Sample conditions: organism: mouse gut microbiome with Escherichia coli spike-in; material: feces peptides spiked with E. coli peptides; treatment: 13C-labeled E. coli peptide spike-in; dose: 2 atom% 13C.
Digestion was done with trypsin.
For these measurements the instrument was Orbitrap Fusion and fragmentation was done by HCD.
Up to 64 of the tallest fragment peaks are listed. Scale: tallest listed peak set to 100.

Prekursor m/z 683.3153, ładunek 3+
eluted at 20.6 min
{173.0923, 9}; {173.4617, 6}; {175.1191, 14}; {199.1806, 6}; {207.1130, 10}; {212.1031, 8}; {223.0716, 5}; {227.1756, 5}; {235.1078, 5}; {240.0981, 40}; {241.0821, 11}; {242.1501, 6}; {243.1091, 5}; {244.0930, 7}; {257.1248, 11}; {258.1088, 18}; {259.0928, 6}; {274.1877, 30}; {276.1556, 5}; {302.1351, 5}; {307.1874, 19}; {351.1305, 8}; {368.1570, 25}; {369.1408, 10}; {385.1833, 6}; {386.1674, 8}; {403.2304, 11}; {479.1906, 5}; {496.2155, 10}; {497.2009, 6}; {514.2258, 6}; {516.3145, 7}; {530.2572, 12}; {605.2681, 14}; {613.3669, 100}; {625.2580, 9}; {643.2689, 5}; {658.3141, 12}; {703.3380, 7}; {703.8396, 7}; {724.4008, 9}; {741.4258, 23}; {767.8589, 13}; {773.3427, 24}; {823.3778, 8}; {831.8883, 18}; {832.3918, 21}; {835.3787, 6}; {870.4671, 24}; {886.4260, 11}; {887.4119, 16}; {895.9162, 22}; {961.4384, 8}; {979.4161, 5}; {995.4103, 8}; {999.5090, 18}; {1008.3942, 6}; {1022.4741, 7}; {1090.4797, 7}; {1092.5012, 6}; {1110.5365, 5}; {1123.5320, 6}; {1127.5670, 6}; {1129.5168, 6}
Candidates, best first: none found
Precursor neutral mass: 2046.924 Da